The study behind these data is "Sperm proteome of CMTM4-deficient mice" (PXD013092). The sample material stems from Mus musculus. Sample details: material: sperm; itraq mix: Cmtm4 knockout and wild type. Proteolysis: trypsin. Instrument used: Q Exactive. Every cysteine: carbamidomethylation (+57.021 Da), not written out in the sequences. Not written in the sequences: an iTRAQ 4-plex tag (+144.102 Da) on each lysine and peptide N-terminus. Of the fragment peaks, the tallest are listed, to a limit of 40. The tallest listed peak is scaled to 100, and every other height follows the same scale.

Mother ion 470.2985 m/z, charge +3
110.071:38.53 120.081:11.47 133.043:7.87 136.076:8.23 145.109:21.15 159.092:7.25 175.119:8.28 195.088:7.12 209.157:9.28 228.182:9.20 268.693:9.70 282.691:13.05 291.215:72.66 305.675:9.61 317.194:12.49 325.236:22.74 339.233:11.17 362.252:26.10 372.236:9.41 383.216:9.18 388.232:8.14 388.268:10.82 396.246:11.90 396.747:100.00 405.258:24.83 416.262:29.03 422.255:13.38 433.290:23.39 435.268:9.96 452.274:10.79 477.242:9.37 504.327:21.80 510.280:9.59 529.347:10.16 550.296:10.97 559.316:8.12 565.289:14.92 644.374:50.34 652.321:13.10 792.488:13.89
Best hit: KFIDIAAAK
Certainty: 99%
Modifications: only the fixed ones
Molecular formula: C58[13C]9H113N14[15N]3O15
Calculated mass: 1407.8815 Da
Mass error: -5.6 ppm
Intensity explained: 50%
Backbone bonds with an ion: 8 of 8
Source protein: DnaJ homolog subfamily C member 3 (Dnajc3, Q91YW3)
Protein positions: 438-446
Species: Mus musculus
Order not shown by the fragments: none
Peak assignments:
- immonium F, 120.081
- tag ion, 145.109
- b1++, 209.157
- b2++, 282.691
- y1, 291.215
- b3++, 339.233
- y2, 362.252
- b4-NH3++, 388.232
- b4++, 396.747
- y3-NH3, 416.262
- y3, 433.290
- y4, 504.327
- b4, 792.488